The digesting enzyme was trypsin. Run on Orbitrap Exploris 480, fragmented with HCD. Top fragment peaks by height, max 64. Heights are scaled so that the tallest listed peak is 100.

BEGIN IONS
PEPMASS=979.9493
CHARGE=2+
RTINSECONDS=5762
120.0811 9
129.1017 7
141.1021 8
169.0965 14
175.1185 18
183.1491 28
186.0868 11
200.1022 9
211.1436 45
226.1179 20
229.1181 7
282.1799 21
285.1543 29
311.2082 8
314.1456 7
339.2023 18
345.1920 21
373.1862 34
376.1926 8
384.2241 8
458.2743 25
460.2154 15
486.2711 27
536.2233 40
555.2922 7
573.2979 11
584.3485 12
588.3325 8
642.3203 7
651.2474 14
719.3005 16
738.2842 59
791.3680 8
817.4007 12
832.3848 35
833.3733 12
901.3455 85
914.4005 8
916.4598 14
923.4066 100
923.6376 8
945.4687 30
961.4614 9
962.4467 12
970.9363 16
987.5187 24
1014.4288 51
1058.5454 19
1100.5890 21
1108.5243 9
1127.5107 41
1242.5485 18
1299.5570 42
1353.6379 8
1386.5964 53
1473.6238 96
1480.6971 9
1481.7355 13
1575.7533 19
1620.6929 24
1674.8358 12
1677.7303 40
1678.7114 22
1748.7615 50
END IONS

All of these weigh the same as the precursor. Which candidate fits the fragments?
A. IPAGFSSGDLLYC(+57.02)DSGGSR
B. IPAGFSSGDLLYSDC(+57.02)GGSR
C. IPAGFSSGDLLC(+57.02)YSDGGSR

Selected: B, IPAGFSSGDLLYSDC(+57.02)GGSR. Matched fragment ions of the b and y series: 22 for A, 24 for B and 21 for C.

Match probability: 99%
Interpreted peaks:
- 120.0811: immonium F
- 141.1021: int. PA-CO
- 169.0965: int. PA
- 175.1185: y1
- 183.1491: a2
- 211.1436: b2
- 226.1179: int. PAG
- 229.1181: int. DL
- 282.1799: b3
- 311.2082: a4
- 339.2023: b4
- 373.1862: int. PAGF
- 376.1926: y4
- 458.2743: a5
- 460.2154: int. PAGFS
- 486.2711: b5
- 536.2233: y5
- 555.2922: b6-H2O
- 573.2979: b6
- 642.3203: b7-H2O
- 651.2474: y6
- 738.2842: y7
- 832.3848: b9
- 901.3455: y8
- 914.4005: y18-H2O++
- 923.4066: y18++
- 945.4687: b10
- 970.9363: prec-H2O++
- 1014.4288: y9
- 1058.5454: b11
- 1127.5107: y10
- 1242.5485: y11
- 1299.5570: y12
- 1386.5964: y13
- 1473.6238: y14
- 1620.6929: y15
- 1677.7303: y16
- 1748.7615: y17